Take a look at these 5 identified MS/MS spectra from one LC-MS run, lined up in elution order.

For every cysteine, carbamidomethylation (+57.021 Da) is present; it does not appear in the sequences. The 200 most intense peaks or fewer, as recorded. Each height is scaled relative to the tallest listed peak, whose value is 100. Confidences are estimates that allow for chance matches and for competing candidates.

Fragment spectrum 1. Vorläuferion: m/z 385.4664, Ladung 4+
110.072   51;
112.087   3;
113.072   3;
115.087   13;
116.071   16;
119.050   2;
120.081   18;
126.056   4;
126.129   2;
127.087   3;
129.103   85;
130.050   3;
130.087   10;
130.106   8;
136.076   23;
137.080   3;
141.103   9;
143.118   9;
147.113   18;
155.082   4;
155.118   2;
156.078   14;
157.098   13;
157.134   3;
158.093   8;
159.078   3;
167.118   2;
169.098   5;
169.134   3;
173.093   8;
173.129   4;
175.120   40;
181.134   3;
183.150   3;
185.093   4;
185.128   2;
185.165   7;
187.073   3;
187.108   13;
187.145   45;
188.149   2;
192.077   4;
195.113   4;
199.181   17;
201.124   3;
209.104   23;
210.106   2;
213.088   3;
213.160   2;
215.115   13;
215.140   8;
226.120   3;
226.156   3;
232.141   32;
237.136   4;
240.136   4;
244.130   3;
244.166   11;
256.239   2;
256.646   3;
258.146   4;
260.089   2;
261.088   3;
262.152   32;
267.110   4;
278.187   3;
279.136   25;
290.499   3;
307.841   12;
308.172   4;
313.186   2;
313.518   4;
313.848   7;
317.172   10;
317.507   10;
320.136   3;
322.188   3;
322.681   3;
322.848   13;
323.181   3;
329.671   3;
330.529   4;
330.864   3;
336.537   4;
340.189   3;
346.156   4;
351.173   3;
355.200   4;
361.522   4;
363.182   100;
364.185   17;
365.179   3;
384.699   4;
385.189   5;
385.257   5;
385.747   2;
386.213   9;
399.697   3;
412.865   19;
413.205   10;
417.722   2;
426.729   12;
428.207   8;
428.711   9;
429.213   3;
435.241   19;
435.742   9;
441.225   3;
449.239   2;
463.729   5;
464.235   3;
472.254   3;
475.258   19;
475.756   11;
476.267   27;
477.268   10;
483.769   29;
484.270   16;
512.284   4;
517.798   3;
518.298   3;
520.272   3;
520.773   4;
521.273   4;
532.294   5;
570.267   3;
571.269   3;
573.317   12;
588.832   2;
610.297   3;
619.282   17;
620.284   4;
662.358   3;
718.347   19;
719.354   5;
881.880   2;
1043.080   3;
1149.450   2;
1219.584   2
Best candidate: KKEEEKPPPLMGR
Reliability: 0.99
Alternatives: nothing close
Mass error: +5.1 ppm
Protein's organism: Nematostella vectensis
Matched peaks:
mz,ion
112.087,immonium R-17
129.103,b2^2+
158.093,y1-17
175.120,y1
215.115,y2-17
232.141,y2
258.146,b4^2+
290.499,b7^3+
322.848,b8^3+
323.181,b8^3+ isotope
346.156,y3-17
355.200,b9^3+
363.182,y3
364.185,y3 isotope
426.729,b7-17^2+
435.241,b7^2+
435.742,b7^2+ isotope
475.258,b8-17^2+
475.756,b8-17^2+ isotope
476.267,y4
477.268,y4 isotope
483.769,b8^2+
484.270,b8^2+ isotope
532.294,b9^2+
573.317,y5
588.832,b10^2+

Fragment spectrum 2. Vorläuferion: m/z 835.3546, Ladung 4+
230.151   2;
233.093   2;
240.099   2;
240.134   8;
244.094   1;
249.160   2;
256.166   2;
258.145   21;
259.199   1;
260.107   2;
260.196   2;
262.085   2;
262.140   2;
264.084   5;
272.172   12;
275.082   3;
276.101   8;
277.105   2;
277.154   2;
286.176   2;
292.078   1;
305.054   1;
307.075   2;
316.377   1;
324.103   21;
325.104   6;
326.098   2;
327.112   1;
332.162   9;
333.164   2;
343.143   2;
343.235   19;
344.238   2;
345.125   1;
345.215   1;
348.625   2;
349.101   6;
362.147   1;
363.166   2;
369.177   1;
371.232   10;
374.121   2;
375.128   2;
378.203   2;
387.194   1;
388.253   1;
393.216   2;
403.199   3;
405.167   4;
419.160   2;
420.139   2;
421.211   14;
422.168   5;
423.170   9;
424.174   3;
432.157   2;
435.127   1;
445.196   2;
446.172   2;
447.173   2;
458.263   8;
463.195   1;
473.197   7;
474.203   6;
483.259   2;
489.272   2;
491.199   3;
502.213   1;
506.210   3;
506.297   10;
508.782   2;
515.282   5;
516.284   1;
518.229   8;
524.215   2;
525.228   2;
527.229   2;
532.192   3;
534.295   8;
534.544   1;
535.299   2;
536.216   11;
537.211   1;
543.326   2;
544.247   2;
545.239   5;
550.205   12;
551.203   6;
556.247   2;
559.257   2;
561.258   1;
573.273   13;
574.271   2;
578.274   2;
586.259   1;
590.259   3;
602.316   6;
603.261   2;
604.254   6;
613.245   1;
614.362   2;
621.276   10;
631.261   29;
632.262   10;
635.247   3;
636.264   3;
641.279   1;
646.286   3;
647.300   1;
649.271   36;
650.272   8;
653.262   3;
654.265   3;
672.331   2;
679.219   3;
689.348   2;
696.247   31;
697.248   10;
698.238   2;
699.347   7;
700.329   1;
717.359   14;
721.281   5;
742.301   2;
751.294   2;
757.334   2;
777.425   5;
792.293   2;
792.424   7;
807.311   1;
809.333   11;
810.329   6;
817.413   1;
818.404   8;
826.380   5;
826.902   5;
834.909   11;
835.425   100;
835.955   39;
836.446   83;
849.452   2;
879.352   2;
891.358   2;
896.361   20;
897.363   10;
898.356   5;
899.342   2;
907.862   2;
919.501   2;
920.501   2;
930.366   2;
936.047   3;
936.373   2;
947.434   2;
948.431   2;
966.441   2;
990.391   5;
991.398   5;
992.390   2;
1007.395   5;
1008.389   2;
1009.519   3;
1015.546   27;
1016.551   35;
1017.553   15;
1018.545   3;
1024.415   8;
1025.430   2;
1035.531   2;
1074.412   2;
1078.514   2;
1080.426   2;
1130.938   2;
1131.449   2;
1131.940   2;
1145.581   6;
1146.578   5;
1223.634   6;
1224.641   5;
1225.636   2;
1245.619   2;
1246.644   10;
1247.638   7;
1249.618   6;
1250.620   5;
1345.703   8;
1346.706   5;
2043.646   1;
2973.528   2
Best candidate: ISGIYPSCSITCNAGKNDSCEQSICNCDK
Reliability: 0.90
Alternatives: nothing close
Mass error: +3.4 ppm
Protein's organism: Nematostella vectensis
Matched peaks:
mz,ion
230.151,a3
240.134,b3-18
258.145,b3
262.140,y2
327.112,int. PSC-18
343.235,a4
344.238,a4 isotope
345.125,int. PSC
348.625,y5^2+
371.232,b4
405.167,y6^2+
421.211,int. SGIY
422.168,y3
432.157,int. PSCS
506.297,a5
534.295,b5
535.299,b5 isotope
536.216,y4
545.239,int. PSCSI
646.286,int. PSCSIT
679.219,y5-17
696.247,y5
697.248,y5 isotope
792.293,y6-17
809.333,y6
810.329,y6 isotope
879.352,y14^2+
896.361,y7
897.363,y7 isotope
899.342,y15-17^2+
907.862,y15^2+
947.434,b9-18
948.431,b9-18 isotope
1007.395,y8-17
1024.415,y8
1078.514,b10
1080.426,y18^2+
1130.938,y19^2+
1131.449,y19^2+ isotope

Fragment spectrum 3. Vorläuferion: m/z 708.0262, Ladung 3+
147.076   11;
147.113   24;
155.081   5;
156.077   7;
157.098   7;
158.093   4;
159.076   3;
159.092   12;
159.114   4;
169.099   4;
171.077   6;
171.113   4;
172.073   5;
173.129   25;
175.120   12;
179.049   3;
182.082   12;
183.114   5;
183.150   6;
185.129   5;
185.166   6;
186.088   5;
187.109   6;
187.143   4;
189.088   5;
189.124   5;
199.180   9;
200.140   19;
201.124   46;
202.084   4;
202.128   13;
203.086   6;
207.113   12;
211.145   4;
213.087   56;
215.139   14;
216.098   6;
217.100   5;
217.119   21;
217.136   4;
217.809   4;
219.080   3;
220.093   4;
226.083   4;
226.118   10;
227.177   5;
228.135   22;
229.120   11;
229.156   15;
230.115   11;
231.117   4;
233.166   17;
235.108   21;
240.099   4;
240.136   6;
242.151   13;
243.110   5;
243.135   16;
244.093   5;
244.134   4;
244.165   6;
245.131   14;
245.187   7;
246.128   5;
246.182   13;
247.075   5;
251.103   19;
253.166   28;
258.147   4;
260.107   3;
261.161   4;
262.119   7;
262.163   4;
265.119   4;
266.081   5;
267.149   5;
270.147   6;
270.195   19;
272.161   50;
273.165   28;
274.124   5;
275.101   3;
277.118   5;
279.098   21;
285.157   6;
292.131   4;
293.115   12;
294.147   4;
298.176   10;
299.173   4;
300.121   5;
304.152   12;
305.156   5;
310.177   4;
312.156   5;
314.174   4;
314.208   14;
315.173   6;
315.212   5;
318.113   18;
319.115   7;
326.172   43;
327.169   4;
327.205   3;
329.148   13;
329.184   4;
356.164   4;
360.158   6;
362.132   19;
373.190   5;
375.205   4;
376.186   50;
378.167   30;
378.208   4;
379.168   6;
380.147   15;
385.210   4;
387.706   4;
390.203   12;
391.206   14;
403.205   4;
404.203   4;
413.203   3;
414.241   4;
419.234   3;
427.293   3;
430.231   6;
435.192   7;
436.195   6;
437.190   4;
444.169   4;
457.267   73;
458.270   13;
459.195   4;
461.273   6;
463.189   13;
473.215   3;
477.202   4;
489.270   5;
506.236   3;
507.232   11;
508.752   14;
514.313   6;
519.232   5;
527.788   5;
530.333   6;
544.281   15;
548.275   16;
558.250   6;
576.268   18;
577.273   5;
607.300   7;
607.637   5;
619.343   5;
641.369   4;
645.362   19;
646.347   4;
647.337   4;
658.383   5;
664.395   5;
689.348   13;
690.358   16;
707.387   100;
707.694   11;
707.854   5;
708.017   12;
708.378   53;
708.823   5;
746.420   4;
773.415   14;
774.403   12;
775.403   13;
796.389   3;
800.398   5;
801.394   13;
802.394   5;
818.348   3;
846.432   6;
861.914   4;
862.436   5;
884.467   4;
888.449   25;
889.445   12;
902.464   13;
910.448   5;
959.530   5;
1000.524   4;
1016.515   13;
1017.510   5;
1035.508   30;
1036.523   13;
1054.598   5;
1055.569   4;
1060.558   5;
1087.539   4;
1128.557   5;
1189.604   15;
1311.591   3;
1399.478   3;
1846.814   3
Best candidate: IRPFMEQNAFDDQGNLVK
Reliability: 0.99
Alternatives: nothing close
Mass error: +12.0 ppm
Protein's organism: Nematostella vectensis
Matched peaks:
mz,ion
147.113,y1
175.120,b3-18^2+
229.156,y2-17
246.182,y2
253.166,b2-17
270.195,b2
314.174,b5-18^2+
378.208,y7-18^2+
387.706,b6^2+
508.752,b8^2+
514.313,b4
530.333,y5
544.281,b9^2+
641.369,y6-17
645.362,b5
658.383,y6
773.415,y7
774.403,b6
884.467,b7-18
888.449,y8
889.445,y8 isotope
902.464,b7
1016.515,b8
1017.510,b8 isotope
1035.508,y9
1087.539,b9

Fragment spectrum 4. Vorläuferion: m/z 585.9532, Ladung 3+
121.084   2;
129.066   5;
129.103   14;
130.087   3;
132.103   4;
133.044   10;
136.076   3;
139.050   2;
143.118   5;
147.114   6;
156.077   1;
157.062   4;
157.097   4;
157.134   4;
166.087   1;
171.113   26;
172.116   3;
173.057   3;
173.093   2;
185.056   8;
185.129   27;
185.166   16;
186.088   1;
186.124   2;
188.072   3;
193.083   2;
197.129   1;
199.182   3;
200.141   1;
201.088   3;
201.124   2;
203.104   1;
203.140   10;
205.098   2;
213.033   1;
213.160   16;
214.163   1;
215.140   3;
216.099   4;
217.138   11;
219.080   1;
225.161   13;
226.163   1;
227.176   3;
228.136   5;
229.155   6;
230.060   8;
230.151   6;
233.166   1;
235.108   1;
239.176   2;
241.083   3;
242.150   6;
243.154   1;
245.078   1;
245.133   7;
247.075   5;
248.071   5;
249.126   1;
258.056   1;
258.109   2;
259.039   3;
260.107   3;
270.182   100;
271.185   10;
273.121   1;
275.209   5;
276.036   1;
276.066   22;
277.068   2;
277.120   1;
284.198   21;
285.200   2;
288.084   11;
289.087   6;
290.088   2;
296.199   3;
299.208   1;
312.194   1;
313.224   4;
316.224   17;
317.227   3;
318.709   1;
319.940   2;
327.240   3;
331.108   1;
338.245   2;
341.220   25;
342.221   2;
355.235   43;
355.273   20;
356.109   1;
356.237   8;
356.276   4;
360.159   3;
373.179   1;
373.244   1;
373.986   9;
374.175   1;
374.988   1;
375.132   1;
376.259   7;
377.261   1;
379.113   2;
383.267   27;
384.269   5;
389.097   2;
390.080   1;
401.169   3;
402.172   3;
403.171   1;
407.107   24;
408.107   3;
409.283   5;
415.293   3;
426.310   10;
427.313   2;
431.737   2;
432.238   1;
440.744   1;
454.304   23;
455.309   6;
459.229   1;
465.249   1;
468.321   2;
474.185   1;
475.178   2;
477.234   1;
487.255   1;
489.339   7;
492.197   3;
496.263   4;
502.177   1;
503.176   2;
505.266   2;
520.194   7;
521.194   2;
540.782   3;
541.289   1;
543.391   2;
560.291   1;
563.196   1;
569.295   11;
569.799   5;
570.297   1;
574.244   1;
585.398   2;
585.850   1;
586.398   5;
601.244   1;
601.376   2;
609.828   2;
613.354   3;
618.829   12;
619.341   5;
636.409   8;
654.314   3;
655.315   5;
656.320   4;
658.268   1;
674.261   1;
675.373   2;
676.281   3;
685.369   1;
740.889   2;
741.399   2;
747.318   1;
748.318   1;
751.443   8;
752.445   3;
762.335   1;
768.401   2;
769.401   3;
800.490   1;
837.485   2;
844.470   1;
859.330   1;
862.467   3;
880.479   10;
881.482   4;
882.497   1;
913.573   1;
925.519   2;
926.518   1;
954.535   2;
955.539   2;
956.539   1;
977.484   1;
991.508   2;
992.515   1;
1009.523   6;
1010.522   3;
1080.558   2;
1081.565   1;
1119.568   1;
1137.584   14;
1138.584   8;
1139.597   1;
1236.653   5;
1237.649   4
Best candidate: CDMIVGAEEDFLTKK
Reliability: 0.99
Alternatives: nothing close
Mass error: +9.0 ppm
Protein's organism: Nematostella vectensis
Matched peaks:
mz,ion
129.103,y1-18
130.087,y1-17
133.044,a1
147.114,y1
228.136,int. VGA
248.071,a2
258.056,b2-18
258.109,int. GAE
270.182,int. IVG
271.185,int. IVG isotope
275.209,y2
276.066,b2
277.068,b2 isotope
318.709,y5^2+
341.220,int. IVGA
342.221,int. IVGA isotope
360.159,int. DMI
376.259,y3
377.261,y3 isotope
379.113,a3
389.097,b3-18
407.107,b3
408.107,b3 isotope
431.737,y7-18^2+
432.238,y7-18^2+ isotope
440.744,y7^2+
459.229,int. DMIV
477.234,int. DFLT
489.339,y4
492.197,a4
496.263,y8-18^2+
502.177,b4-18
505.266,y8^2+
520.194,b4
521.194,b4 isotope
540.782,y9^2+
541.289,y9^2+ isotope
560.291,y10-18^2+
569.295,y10^2+
569.799,y10^2+ isotope
570.297,y10^2+ 2nd isotope
601.244,b5-18
609.828,y11-18^2+
618.829,y11^2+
636.409,y5
658.268,b6-18
675.373,y12^2+
676.281,b6
740.889,y13^2+
747.318,b7
748.318,b7 isotope
751.443,y6
752.445,y6 isotope
862.467,y7-18
880.479,y7
881.482,y7 isotope
991.508,y8-18
992.515,y8-18 isotope
1009.523,y8
1010.522,y8 isotope
1080.558,y9
1081.565,y9 isotope
1119.568,y10-18
1137.584,y10
1138.584,y10 isotope
1139.597,y10 2nd isotope
1236.653,y11
1237.649,y11 isotope

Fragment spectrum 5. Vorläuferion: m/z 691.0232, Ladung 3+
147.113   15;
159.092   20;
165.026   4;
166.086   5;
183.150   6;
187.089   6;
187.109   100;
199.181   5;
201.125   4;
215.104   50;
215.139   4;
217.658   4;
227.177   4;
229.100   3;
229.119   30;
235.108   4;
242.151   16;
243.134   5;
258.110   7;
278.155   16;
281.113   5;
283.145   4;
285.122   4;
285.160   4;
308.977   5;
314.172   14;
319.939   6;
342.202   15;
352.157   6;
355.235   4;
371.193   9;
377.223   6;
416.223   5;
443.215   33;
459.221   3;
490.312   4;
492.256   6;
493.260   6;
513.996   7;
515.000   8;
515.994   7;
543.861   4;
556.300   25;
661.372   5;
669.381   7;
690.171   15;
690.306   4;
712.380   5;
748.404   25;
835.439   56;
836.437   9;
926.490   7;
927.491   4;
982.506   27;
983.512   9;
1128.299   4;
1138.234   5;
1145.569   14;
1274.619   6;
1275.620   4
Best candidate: DVVEILQEYFSSNGLVMK
Reliability: 0.99
Alternatives: nothing close
Mass error: +6.5 ppm
Protein's organism: Nematostella vectensis
Matched peaks:
mz,ion
147.113,y1
187.109,a2
199.181,int. IL-28
201.125,int. VE-28
215.104,b2
215.139,int. EI-28
227.177,int. IL
229.119,int. VE
235.108,int. FS
242.151,int. LQ
243.134,int. EI
258.110,int. QE
278.155,y2
314.172,b3
342.202,int. VEI
355.235,int. ILQ
371.193,int. LQE
377.223,y3
443.215,b4
490.312,y4
556.300,b5
661.372,y6
669.381,b6
748.404,y7
835.439,y8
836.437,y8 isotope
926.490,b8
927.491,b8 isotope
982.506,y9
983.512,y9 isotope
1145.569,y10
1274.619,y11
1275.620,y11 isotope

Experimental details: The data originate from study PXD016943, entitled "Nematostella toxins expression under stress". The sample analysed here came from Nematostella vectensis. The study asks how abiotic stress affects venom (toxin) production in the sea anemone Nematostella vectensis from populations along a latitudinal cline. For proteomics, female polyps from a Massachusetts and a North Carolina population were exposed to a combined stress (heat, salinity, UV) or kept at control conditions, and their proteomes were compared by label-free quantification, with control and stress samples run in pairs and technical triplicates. Three female polyps per tube frozen in liquid nitrogen, lysed in 8 M urea/400 mM ammonium bicarbonate, centrifuged, BCA assay; 10 µg protein analysed by LC-MS/MS on Q Exactive Plus, label-free quantification, technical triplicates. Digestion protease: trypsin. Acquired with HCD fragmentation.